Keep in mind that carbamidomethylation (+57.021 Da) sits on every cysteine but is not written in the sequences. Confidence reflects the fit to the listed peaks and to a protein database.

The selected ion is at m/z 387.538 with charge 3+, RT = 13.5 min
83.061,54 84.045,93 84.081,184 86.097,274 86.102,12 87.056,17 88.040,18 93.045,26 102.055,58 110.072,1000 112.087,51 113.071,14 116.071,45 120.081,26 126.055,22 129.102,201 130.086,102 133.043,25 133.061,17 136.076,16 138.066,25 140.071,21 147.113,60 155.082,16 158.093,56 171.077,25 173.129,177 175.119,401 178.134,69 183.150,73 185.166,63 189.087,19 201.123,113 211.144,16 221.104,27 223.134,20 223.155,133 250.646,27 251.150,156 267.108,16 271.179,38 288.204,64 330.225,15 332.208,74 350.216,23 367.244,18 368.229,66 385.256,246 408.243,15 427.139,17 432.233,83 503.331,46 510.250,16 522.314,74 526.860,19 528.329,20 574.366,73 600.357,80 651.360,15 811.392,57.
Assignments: 175.119: y1 | 288.204: y2 | 385.256: y3 | 522.314: y4 | 651.360: y5 | 811.392: y6 | 251.150: b2 | 350.216: b3 | 510.250: b4 | 158.093: y1-NH3 | 271.179: y2-NH3 | 367.244: y3-H2O | 368.229: y3-NH3 | 332.208: b3-H2O | 223.155: a2 | 183.150: internal PL-CO | 211.144: internal PL | 267.108: internal EH | 427.139: internal CEH | 84.045: imm E-H2O | 86.097: imm L/I | 102.055: imm E | 110.072: imm H | 112.087: imm R-NH3 | 133.043: imm C(cam)
Top candidate: HLVCEHPLR (confidence 0.99)
Mods: only the fixed ones | Molecular formula: C50H81N17O13S | Calculated monoisotopic mass: 1159.5920 Da | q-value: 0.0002 | Precursor neutral mass: 1159.592 Da | Residues the ladder does not order: H1-L2

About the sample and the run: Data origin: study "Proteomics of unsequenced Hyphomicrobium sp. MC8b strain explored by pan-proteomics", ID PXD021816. The sample derives from Hyphomicrobium sp. MC8b. Sample conditions: strain: MC8b; material: cells; medium: mineral minimal medium; time: exponential phase; genome: PRJEB40967. Protease used: trypsin. Data acquired on Q Exactive HF.